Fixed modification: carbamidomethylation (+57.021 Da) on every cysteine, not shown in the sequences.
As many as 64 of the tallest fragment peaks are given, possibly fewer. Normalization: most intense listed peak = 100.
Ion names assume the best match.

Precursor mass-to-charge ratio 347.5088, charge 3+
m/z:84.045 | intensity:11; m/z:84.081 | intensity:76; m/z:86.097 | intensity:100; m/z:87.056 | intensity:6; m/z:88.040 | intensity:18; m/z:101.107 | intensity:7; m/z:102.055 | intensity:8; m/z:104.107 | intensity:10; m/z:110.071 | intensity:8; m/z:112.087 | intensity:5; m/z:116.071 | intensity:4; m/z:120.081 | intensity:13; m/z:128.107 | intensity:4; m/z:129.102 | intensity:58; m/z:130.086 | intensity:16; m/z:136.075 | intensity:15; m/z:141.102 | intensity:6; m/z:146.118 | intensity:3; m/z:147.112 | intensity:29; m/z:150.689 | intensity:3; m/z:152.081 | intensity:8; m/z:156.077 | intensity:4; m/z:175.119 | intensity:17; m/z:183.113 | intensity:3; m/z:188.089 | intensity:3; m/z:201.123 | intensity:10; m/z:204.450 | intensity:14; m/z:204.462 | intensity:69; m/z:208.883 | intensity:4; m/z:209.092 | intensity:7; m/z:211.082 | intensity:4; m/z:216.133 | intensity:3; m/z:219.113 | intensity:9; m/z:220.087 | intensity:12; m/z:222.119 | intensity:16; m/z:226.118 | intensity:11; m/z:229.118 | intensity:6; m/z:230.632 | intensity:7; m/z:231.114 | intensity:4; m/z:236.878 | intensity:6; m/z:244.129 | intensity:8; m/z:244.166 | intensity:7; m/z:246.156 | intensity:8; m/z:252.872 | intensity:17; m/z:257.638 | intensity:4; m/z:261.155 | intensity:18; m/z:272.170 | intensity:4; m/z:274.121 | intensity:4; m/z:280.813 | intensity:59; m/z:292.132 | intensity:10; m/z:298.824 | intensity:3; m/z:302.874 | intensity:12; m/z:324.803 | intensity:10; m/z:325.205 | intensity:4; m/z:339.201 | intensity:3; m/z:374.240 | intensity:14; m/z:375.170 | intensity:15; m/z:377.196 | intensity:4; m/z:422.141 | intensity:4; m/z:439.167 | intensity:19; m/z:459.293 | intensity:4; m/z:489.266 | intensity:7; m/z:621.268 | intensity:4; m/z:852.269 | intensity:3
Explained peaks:
84.081 → immonium K-NH3
86.097 → immonium L/I
87.056 → immonium N
88.040 → immonium D
101.107 → a1+
129.102 → y1-H2O+
130.086 → y1-NH3+
147.112 → y1+
211.082 → b3-H2O++
220.087 → b3++
244.129 → y2-NH3+
261.155 → y2+
274.121 → b2-H2O+
292.132 → b2+
374.240 → y3+
375.170 → b3-CH4SO+
422.141 → b3-NH3+
439.167 → b3+
489.266 → y4+
Possible identities:
- KM(+31.99)M(+15.99)LDLNK | 0.85
Mods: dioxidation on M2 and oxidation on M3; Theoretical neutral mass: 1039.5042 Da; Explained intensity: 49%; Bond coverage: 6 of 7; Precursor neutral mass: 1039.505 Da; Order not fixed by the main ion series: K1-M2

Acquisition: Sample species: Mus musculus. Sample conditions: genotype: wild type; treatment: IgG control pull-down. The protease here was trypsin. MS instrument: Q Exactive | fragmentation: HCD.